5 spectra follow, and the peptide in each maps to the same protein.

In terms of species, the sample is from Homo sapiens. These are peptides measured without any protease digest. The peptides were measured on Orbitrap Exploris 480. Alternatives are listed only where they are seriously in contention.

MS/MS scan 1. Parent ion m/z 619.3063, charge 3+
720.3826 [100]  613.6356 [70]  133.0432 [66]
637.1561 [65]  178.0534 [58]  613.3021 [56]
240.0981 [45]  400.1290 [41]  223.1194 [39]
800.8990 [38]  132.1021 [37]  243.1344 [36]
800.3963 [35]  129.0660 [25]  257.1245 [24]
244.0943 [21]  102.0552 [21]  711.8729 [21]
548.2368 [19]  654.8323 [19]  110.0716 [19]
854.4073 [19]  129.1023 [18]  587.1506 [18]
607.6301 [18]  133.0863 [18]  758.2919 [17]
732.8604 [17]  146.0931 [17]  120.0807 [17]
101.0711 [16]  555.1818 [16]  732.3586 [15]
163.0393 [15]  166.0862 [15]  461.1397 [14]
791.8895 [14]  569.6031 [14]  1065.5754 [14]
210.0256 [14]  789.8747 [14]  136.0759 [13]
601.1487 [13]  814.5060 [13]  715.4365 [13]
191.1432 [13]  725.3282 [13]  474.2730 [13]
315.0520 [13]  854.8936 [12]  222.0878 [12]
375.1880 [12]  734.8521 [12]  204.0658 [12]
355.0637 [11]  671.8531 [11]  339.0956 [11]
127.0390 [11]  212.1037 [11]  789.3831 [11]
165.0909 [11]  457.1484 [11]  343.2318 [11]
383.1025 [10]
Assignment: QQC[+57.0215]PFDEHVKLVNEL
Confidence in the match: 99%
Alternatives: nothing close
Identified fragments:
720.3826 [100][y12++]  613.6356 [70][parent-NH3+++]  133.0432 [66][imm. C(cam)]
637.1561 [65][?]  178.0534 [58][?]  613.3021 [56][parent-H2O+++]
240.0981 [45][b2-NH3]  400.1290 [41][b3-NH3]  223.1194 [39][?]
800.8990 [38][y13++ M+1]  132.1021 [37][y1]  243.1344 [36][y2-H2O]
800.3963 [35][y13++]  129.0660 [25][?]  257.1245 [24][b2]
244.0943 [21][internal-NE]  102.0552 [21][imm. E]  711.8729 [21][y12-NH3++]
548.2368 [19][?]  654.8323 [19][?]  110.0716 [19][imm. H]
854.4073 [19][?]  129.1023 [18][?]  587.1506 [18][?]
607.6301 [18][?]  133.0863 [18][?]  758.2919 [17][b6-H2O]
732.8604 [17][b12-H2O++ M+1]  146.0931 [17][?]  120.0807 [17][imm. F]
101.0711 [16][a1]  555.1818 [16][?]  732.3586 [15][b12-H2O++]
163.0393 [15][?]  166.0862 [15][?]  461.1397 [14][?]
791.8895 [14][y13-NH3++]  569.6031 [14][?]  1065.5754 [14][?]
210.0256 [14][?]  789.8747 [14][b13-NH3++]  136.0759 [13][?]
601.1487 [13][?]  814.5060 [13][y7]  715.4365 [13][y6]
191.1432 [13][?]  725.3282 [13][internal-PFDEHV]  474.2730 [13][?]
315.0520 [13][?]  854.8936 [12][?]  222.0878 [12][?]
375.1880 [12][y3]  734.8521 [12][?]  204.0658 [12][?]
355.0637 [11][?]  671.8531 [11][y11++]  339.0956 [11][?]
127.0390 [11][?]  212.1037 [11][?]  789.3831 [11][b13-H2O++]
165.0909 [11][?]  457.1484 [11][?]  343.2318 [11][?]
383.1025 [10][?]

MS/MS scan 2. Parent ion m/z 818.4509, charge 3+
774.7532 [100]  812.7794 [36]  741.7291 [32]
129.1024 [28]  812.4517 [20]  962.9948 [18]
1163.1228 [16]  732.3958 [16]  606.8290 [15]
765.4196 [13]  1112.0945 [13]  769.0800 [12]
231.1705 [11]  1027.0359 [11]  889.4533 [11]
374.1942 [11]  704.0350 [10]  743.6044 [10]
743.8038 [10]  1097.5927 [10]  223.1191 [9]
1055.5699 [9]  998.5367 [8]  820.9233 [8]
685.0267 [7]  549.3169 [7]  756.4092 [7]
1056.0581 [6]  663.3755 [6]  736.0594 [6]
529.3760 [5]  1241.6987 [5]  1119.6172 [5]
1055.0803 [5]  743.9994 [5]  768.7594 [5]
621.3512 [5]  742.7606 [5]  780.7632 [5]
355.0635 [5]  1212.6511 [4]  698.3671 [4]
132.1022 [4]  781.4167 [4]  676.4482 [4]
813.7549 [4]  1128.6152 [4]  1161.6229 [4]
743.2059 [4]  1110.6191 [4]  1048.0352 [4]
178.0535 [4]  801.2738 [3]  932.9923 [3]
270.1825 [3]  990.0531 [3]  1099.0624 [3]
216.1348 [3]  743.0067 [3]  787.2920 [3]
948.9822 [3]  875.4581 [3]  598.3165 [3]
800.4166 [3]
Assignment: KSEIAHRFKDLGEEHFKGLVL
Confidence in the match: 99%
Alternatives: nothing close
Identified fragments:
774.7532 [100][?]  812.7794 [36][parent-NH3+++]  741.7291 [32][?]
129.1024 [28][?]  812.4517 [20][parent-H2O+++]  962.9948 [18][b16++]
1163.1228 [16][y20++]  732.3958 [16][?]  606.8290 [15][b10++]
765.4196 [13][?]  1112.0945 [13][b19++]  769.0800 [12][?]
231.1705 [11][y2]  1027.0359 [11][b17++]  889.4533 [11][b15++]
374.1942 [11][?]  704.0350 [10][?]  743.6044 [10][?]
743.8038 [10][?]  1097.5927 [10][?]  223.1191 [9][?]
1055.5699 [9][?]  998.5367 [8][y17++]  820.9233 [8][b14++]
685.0267 [7][?]  549.3169 [7][b9++]  756.4092 [7][b13++]
1056.0581 [6][?]  663.3755 [6][b11++]  736.0594 [6][?]
529.3760 [5][y5]  1241.6987 [5][y11]  1119.6172 [5][y19++]
1055.0803 [5][y18++]  743.9994 [5][?]  768.7594 [5][?]
621.3512 [5][y11++]  742.7606 [5][?]  780.7632 [5][?]
355.0635 [5][?]  1212.6511 [4][b10]  698.3671 [4][?]
132.1022 [4][y1]  781.4167 [4][?]  676.4482 [4][y6]
813.7549 [4][?]  1128.6152 [4][y10]  1161.6229 [4][b20++]
743.2059 [4][?]  1110.6191 [4][y19-H2O++]  1048.0352 [4][?]
178.0535 [4][?]  801.2738 [3][?]  932.9923 [3][?]
270.1825 [3][internal-GLV]  990.0531 [3][?]  1099.0624 [3][?]
216.1348 [3][b2]  743.0067 [3][?]  787.2920 [3][?]
948.9822 [3][?]  875.4581 [3][?]  598.3165 [3][b10-NH3++]
800.4166 [3][?]

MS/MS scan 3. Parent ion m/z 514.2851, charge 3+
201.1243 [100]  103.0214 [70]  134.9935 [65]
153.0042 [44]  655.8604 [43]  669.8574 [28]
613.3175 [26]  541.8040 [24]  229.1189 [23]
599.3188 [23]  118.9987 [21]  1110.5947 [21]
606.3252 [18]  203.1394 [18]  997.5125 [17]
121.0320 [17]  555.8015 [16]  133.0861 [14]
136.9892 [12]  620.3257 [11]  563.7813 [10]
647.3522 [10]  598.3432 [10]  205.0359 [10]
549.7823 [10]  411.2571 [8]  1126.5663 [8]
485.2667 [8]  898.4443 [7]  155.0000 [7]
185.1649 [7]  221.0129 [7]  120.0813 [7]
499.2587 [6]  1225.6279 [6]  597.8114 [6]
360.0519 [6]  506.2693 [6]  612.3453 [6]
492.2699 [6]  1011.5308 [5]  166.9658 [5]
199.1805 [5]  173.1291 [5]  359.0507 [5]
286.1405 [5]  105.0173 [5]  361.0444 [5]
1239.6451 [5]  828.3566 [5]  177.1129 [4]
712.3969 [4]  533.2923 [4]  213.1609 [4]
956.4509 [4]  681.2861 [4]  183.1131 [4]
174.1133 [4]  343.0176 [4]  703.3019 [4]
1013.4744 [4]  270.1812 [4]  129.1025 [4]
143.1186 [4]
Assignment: DLGEEHFKGLVLIA
Confidence in the match: 99%
Alternatives: nothing close
Identified fragments:
201.1243 [100][a2]  103.0214 [70][?]  134.9935 [65][?]
153.0042 [44][?]  655.8604 [43][?]  669.8574 [28][b12++]
613.3175 [26][b11++]  541.8040 [24][?]  229.1189 [23][b2]
599.3188 [23][?]  118.9987 [21][?]  1110.5947 [21][?]
606.3252 [18][?]  203.1394 [18][y2]  997.5125 [17][?]
121.0320 [17][?]  555.8015 [16][?]  133.0861 [14][?]
136.9892 [12][?]  620.3257 [11][?]  563.7813 [10][b10++]
647.3522 [10][?]  598.3432 [10][?]  205.0359 [10][?]
549.7823 [10][?]  411.2571 [8][?]  1126.5663 [8][b10]
485.2667 [8][?]  898.4443 [7][?]  155.0000 [7][?]
185.1649 [7][?]  221.0129 [7][?]  120.0813 [7][imm. F]
499.2587 [6][?]  1225.6279 [6][b11]  597.8114 [6][?]
360.0519 [6][?]  506.2693 [6][?]  612.3453 [6][?]
492.2699 [6][?]  1011.5308 [5][?]  166.9658 [5][?]
199.1805 [5][?]  173.1291 [5][?]  359.0507 [5][?]
286.1405 [5][b3]  105.0173 [5][?]  361.0444 [5][?]
1239.6451 [5][?]  828.3566 [5][b7]  177.1129 [4][?]
712.3969 [4][?]  533.2923 [4][?]  213.1609 [4][?]
956.4509 [4][b8]  681.2861 [4][b6]  183.1131 [4][?]
174.1133 [4][?]  343.0176 [4][?]  703.3019 [4][?]
1013.4744 [4][b9]  270.1812 [4][internal-GLV]  129.1025 [4][?]
143.1186 [4][?]

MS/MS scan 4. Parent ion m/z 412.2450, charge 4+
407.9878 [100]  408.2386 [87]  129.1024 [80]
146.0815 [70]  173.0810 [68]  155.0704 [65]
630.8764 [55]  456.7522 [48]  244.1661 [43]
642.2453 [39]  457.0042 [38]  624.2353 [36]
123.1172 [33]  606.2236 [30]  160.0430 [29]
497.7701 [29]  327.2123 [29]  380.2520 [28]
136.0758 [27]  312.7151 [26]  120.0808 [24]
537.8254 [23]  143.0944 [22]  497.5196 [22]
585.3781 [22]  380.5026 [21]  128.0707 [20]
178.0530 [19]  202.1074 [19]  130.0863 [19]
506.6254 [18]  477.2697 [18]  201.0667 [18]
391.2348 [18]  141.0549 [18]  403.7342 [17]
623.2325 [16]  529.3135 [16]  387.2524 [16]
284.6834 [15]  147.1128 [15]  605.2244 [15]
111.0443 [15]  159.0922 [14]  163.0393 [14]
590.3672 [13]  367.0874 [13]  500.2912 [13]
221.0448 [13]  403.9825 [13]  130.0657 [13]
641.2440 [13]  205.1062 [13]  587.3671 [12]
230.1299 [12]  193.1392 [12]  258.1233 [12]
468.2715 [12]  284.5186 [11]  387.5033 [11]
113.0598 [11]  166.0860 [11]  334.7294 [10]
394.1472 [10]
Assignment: KAWSVARLSQKFPK
Confidence in the match: 99%
Alternatives: nothing close
Identified fragments:
407.9878 [100][parent-NH3++++]  408.2386 [87][parent-NH3++++ M+1]  129.1024 [80][y1-H2O]
146.0815 [70][?]  173.0810 [68][?]  155.0704 [65][?]
630.8764 [55][y11++]  456.7522 [48][?]  244.1661 [43][y2]
642.2453 [39][?]  457.0042 [38][?]  624.2353 [36][?]
123.1172 [33][?]  606.2236 [30][?]  160.0430 [29][?]
497.7701 [29][?]  327.2123 [29][internal-VAR]  380.2520 [28][?]
136.0758 [27][?]  312.7151 [26][?]  120.0808 [24][imm. F]
537.8254 [23][y9++]  143.0944 [22][?]  497.5196 [22][?]
585.3781 [22][?]  380.5026 [21][?]  128.0707 [20][?]
178.0530 [19][?]  202.1074 [19][?]  130.0863 [19][y1-NH3]
506.6254 [18][y13+++]  477.2697 [18][?]  201.0667 [18][?]
391.2348 [18][y3]  141.0549 [18][?]  403.7342 [17][?]
623.2325 [16][?]  529.3135 [16][y9-NH3++]  387.2524 [16][?]
284.6834 [15][?]  147.1128 [15][y1]  605.2244 [15][?]
111.0443 [15][?]  159.0922 [14][imm. W]  163.0393 [14][?]
590.3672 [13][?]  367.0874 [13][?]  500.2912 [13][b9++]
221.0448 [13][?]  403.9825 [13][?]  130.0657 [13][?]
641.2440 [13][?]  205.1062 [13][?]  587.3671 [12][?]
230.1299 [12][?]  193.1392 [12][?]  258.1233 [12][?]
468.2715 [12][b12+++]  284.5186 [11][?]  387.5033 [11][?]
113.0598 [11][?]  166.0860 [11][?]  334.7294 [10][?]
394.1472 [10][?]

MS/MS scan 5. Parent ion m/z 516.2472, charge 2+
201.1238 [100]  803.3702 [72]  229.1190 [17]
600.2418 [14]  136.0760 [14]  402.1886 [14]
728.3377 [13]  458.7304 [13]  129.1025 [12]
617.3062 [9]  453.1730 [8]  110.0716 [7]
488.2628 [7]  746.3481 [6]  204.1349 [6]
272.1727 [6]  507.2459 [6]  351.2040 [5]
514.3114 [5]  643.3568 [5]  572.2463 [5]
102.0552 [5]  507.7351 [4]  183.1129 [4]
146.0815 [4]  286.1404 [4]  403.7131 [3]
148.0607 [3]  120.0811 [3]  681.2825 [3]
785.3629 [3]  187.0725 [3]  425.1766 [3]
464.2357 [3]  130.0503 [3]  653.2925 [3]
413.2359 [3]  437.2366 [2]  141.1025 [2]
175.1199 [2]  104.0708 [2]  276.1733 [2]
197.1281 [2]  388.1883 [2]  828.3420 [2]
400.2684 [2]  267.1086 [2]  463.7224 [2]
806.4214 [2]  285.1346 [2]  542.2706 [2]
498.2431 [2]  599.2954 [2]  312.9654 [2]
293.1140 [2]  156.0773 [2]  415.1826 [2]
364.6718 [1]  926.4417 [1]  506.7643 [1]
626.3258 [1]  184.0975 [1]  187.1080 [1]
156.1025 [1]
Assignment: DLGEEHFKG
Confidence in the match: 99%
Alternatives: nothing close
Identified fragments:
201.1238 [100][a2]  803.3702 [72][y7]  229.1190 [17][b2]
600.2418 [14][?]  136.0760 [14][?]  402.1886 [14][y7++]
728.3377 [13][y6-H2O]  458.7304 [13][y8++]  129.1025 [12][?]
617.3062 [9][y5]  453.1730 [8][internal-GEEH]  110.0716 [7][imm. H]
488.2628 [7][y4]  746.3481 [6][y6]  204.1349 [6][y2]
272.1727 [6][?]  507.2459 [6][?]  351.2040 [5][y3]
514.3114 [5][?]  643.3568 [5][?]  572.2463 [5][?]
102.0552 [5][imm. E]  507.7351 [4][parent-NH3++]  183.1129 [4][?]
146.0815 [4][?]  286.1404 [4][b3]  403.7131 [3][?]
148.0607 [3][?]  120.0811 [3][imm. F]  681.2825 [3][b6]
785.3629 [3][y7-H2O]  187.0725 [3][internal-GE]  425.1766 [3][?]
464.2357 [3][?]  130.0503 [3][?]  653.2925 [3][a6]
413.2359 [3][?]  437.2366 [2][?]  141.1025 [2][?]
175.1199 [2][?]  104.0708 [2][?]  276.1733 [2][internal-FK]
197.1281 [2][?]  388.1883 [2][?]  828.3420 [2][?]
400.2684 [2][?]  267.1086 [2][internal-EH]  463.7224 [2][?]
806.4214 [2][?]  285.1346 [2][internal-HF]  542.2706 [2][internal-EHFK]
498.2431 [2][?]  599.2954 [2][y5-H2O]  312.9654 [2][?]
293.1140 [2][?]  156.0773 [2][?]  415.1826 [2][b4]
364.6718 [1][y6-H2O++]  926.4417 [1][?]  506.7643 [1][?]
626.3258 [1][?]  184.0975 [1][?]  187.1080 [1][y2-NH3]
156.1025 [1][?]

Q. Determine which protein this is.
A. Albumin (ALB, P02769, Bos taurus).

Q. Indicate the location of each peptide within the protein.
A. KSEIAHRFKDLGEEHFKGLVL (28-48), DLGEEHFKG (37-45), DLGEEHFKGLVLIA (37-50), QQCPFDEHVKLVNEL (56-70), KAWSVARLSQKFPK (235-248).

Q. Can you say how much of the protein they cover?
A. 52 of the 607 residues, or 9%.